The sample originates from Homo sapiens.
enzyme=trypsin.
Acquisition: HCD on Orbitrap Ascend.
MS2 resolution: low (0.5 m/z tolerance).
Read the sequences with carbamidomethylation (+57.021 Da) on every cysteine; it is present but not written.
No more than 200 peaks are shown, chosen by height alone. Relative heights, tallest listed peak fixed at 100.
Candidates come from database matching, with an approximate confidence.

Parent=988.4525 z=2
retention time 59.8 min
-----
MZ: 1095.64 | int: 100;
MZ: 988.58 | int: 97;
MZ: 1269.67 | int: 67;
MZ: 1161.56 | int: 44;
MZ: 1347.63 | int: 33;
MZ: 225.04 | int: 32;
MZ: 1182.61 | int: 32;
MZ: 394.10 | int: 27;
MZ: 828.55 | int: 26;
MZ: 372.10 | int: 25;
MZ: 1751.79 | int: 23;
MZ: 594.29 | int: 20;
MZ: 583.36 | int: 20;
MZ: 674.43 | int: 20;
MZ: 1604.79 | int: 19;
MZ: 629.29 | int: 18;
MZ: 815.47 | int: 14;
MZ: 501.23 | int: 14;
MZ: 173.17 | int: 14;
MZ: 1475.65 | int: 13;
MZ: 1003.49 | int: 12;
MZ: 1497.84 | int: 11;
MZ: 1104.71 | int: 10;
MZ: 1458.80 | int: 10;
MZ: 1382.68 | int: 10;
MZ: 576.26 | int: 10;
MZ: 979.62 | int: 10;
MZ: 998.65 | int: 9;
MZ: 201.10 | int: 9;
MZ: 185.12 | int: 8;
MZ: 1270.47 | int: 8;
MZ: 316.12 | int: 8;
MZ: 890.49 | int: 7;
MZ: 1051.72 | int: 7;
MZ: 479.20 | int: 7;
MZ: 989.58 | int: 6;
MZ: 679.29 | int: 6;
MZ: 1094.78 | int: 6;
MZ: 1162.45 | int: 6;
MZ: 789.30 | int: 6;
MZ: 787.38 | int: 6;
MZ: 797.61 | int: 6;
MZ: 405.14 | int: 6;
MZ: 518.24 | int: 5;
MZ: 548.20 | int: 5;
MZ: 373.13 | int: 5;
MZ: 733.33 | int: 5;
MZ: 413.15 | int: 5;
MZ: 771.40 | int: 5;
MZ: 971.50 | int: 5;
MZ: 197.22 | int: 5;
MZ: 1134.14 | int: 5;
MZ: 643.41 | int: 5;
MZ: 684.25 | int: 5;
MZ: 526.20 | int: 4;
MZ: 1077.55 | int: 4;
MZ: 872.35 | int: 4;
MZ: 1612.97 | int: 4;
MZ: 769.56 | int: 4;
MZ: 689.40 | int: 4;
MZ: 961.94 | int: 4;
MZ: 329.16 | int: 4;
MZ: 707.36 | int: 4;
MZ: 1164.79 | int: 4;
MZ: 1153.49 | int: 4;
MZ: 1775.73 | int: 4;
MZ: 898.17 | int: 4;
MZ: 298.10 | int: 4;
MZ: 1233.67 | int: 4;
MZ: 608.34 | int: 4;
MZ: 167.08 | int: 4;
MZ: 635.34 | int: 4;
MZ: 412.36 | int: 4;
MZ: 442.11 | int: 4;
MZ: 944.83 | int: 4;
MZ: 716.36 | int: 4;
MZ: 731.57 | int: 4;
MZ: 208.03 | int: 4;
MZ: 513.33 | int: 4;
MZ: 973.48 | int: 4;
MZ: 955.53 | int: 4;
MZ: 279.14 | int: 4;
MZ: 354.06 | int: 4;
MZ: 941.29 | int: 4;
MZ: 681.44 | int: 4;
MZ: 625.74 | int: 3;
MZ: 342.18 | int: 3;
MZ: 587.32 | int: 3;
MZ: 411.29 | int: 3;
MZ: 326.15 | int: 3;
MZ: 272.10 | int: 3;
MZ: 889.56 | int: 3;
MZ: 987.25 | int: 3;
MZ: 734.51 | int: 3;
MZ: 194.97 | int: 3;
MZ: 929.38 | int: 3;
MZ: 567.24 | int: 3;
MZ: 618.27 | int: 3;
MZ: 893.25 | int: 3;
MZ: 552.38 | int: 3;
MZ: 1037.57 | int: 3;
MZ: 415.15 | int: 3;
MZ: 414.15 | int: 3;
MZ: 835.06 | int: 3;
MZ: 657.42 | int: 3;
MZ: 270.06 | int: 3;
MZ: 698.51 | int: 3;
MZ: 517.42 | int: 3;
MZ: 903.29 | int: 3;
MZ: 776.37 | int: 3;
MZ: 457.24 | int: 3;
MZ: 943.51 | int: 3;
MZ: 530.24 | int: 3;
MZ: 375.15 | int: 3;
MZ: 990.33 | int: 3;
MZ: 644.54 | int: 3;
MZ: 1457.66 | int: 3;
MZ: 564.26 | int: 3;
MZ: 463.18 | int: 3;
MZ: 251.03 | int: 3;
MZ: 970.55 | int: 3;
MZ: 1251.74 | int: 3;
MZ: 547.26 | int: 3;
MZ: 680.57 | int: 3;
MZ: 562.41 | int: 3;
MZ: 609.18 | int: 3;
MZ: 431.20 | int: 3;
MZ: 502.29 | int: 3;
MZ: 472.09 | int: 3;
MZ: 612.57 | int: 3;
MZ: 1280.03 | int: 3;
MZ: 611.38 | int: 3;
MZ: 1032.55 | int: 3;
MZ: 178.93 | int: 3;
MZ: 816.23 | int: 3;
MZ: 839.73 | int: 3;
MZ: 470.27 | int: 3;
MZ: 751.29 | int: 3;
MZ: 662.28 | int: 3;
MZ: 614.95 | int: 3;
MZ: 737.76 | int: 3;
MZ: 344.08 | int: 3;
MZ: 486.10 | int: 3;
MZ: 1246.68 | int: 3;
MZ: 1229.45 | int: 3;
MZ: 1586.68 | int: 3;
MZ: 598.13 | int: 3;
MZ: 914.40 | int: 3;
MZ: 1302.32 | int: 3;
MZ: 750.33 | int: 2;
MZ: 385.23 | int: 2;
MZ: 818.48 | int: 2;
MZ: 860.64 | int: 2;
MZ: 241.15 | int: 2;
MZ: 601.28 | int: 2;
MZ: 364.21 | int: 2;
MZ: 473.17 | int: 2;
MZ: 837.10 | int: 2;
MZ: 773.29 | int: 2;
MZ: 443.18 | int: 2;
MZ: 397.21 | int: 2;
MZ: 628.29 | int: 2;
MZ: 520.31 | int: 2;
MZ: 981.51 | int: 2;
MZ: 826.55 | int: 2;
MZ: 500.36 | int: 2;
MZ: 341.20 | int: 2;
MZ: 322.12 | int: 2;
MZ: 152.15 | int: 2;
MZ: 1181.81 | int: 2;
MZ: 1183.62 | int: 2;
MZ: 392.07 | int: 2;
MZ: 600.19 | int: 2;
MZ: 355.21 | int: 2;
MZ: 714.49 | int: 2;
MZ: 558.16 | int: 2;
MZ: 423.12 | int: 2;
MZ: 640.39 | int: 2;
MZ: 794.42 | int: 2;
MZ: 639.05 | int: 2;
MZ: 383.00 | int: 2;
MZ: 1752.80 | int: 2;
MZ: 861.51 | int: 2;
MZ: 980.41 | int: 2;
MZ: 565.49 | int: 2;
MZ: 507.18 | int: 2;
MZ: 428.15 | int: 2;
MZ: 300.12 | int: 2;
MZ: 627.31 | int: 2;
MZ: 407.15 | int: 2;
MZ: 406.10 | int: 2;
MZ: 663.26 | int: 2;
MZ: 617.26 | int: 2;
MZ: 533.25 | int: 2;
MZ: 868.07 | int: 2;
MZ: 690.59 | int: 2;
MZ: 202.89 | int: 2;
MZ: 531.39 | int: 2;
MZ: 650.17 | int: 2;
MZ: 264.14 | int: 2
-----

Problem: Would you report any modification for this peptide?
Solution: Yes. The peptide carries the following: a heavy SILAC label on R16.

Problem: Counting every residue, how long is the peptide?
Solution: 16 residues.

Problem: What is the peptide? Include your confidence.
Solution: SHFEQWGTLTDCVVMR(+10), 0.99

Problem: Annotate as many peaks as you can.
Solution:
- 185.12: y1 +R(+10)
- 316.12: y2 +M
- 415.15: y3 +V
- 789.30: y6 +DCV
- 890.49: y7 +T
- 1003.49: y8 +L
- 1104.71: y9 +T
- 1161.56: y10 +G
- 1347.63: y11 +W
- 1475.65: y12 +Q
- 1604.79: y13 +E
- 1751.79: y14 +F
- 225.04: b2 +SH
- 372.10: b3 +F
- 501.23: b4 +E
- 629.29: b5 +Q
- 815.47: b6 +W
- 973.48: b8 +GT
- 594.29: b10++ +LT
- 167.08: y1-H2O
- 397.21: y3-H2O
- 771.40: y6-H2O
- 1457.66: y12-H2O
- 354.06: b3-H2O
- 601.28: a5
- 787.38: a6
- 674.43: y5 or y11++
- 979.62: p-H2O++
- 373.13: b3 13C
- 1162.45: y10 13C
- 1752.80: y14 13C

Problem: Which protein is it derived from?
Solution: Heterogeneous nuclear ribonucleoprotein A1 (HNRNPA1, P09651), residues 32 to 47; number of other genes with the same peptide: 2.

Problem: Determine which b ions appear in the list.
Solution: b2, b3, b4, b5, b6, b8 and b10.